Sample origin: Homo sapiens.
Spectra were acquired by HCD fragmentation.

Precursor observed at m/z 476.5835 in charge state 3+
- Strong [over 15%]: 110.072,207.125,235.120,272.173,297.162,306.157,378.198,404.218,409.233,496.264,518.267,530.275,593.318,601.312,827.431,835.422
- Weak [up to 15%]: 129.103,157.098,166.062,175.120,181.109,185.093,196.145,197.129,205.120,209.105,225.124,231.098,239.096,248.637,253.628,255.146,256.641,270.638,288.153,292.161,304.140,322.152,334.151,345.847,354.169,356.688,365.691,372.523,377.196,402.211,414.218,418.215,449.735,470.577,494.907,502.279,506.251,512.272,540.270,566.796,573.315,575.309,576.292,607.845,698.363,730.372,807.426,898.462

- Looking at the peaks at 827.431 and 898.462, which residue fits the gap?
  Between the peaks lies a gap of 71.031, matching alanine (A), for which the residue mass is 71.037.

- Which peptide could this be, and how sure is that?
  [-17.0265]-QLAPHAPHPSHPR - very high

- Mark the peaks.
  {"110.072": "immonium H", "157.098": "internal PS-CO", "175.120": "y1", "181.109": "internal HA-CO", "185.093": "internal PS", "197.129": "a2", "205.120": "y3++", "207.125": "internal PH-CO", "209.105": "internal HA", "225.124": "b2", "235.120": "internal PH", "248.637": "y4++", "255.146": "y2-NH3", "272.173": "y2", "288.153": "y5-H2O++", "297.162": "y5++", "304.140": "internal HPS-H2O", "306.157": "internal APH", "322.152": "internal HPS", "356.688": "y6-H2O++", "365.691": "y6++", "377.196": "internal APHA", "378.198": "y10+++", "409.233": "y3", "414.218": "y7++", "418.215": "b8++", "449.735": "y8++", "470.577": "precursor-H2O+++", "496.264": "y4", "502.279": "a5", "518.267": "y9++", "530.275": "b5", "540.270": "internal PHAPH", "566.796": "y10++", "573.315": "a6", "575.309": "y5-H2O", "576.292": "y5-NH3", "593.318": "y5", "601.312": "b6", "698.363": "b7", "730.372": "y6", "807.426": "a8", "827.431": "y7", "835.422": "b8", "898.462": "y8"}